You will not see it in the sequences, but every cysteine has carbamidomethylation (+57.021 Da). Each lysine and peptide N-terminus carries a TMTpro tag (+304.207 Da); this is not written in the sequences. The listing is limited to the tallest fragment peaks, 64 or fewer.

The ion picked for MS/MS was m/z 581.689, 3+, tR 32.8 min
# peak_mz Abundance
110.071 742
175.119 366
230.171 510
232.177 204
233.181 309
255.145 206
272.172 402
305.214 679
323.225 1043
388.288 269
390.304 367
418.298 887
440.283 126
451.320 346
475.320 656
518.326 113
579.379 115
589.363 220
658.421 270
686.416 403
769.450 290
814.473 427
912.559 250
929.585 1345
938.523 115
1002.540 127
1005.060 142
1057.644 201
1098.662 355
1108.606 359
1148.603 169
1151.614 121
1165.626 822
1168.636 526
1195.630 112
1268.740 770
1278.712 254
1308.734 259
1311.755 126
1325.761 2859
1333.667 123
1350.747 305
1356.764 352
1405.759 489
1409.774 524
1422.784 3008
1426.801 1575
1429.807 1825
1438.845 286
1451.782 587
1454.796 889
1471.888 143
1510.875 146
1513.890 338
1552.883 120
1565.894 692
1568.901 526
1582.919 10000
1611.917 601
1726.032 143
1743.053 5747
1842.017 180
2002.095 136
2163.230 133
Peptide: IGPNQPQKPR
Probability: 0.99
Modifications: only the fixed ones
Share of listed intensity explained: 35%
Backbone bonds with an ion: 6 of 9
From protein: Serine--tRNA ligase, mitochondrial (Sars2, D3ZM09)
Residues: 501-510
Taxon: Rattus norvegicus
Precursor neutral mass: 1742.045 Da
Termini: one end was not made by the enzyme
Ion assignments:
1743.05: parent
1325.76: y9
929.59: y5
418.30: b1
1268.74: y8
305.21: cleaved tag
475.32: b2
814.47: b5
686.42: b4
272.17: y2
390.30: a1
175.12: y1
658.42: a4
1308.73: y9-NH3
912.56: y5-NH3
255.15: y2-NH3
1057.64: y6
1471.89: b8

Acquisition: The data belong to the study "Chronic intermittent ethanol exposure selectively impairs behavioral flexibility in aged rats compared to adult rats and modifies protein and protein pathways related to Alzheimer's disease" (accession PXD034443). The analysed material came from Rattus norvegicus. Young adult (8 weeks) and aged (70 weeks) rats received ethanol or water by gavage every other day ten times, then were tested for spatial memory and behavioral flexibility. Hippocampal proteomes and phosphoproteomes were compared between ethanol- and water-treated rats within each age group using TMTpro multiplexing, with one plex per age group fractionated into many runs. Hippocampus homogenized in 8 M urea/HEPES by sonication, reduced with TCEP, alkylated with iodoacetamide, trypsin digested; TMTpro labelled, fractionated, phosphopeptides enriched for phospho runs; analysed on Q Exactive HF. Proteins were cut into peptides with trypsin. The instrument used was Q Exactive HF.